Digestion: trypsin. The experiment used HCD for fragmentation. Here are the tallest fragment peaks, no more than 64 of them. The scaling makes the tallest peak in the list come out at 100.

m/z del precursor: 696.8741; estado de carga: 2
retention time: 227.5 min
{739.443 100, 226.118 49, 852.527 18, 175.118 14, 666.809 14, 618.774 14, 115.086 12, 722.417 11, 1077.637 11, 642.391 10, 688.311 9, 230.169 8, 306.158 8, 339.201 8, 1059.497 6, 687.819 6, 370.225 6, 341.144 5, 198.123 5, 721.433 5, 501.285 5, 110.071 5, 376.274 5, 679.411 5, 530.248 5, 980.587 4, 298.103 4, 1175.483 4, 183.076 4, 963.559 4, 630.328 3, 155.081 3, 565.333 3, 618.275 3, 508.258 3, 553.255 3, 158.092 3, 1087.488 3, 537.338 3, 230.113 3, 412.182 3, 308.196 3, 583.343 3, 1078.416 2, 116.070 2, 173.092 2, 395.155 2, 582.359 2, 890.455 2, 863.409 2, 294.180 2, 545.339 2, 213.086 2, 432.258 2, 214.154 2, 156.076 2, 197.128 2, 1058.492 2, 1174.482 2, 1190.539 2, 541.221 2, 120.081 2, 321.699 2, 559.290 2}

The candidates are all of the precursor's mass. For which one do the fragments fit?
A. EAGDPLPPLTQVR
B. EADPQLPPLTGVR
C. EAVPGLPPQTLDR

Candidate B: EADPQLPPLTGVR. The number of matched b and y ions is 2 for A, 11 for B and 1 for C.

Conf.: 90%
Ions assigned: 158.092 is y1-17, 173.092 is a2, 175.118 is y1, 183.076 is b2-18, 198.123 is internal PQ-28, 213.086 is internal DP, 226.118 is internal PQ, 298.103 is b3-18, 308.196 is internal LPP, 321.699 is y6^2, 339.201 is internal PQL, 341.144 is internal DPQ, 370.225 is y7^2, 395.155 is b4-18, 412.182 is internal ADPQ, 432.258 is y4, 541.221 is b5, 545.339 is y5, 565.333 is internal PPLTGV, 642.391 is y6, 721.433 is y7-18, 722.417 is y7-17, 739.443 is y7, 852.527 is y8, 963.559 is y9-17, 980.587 is y9, 1077.637 is y10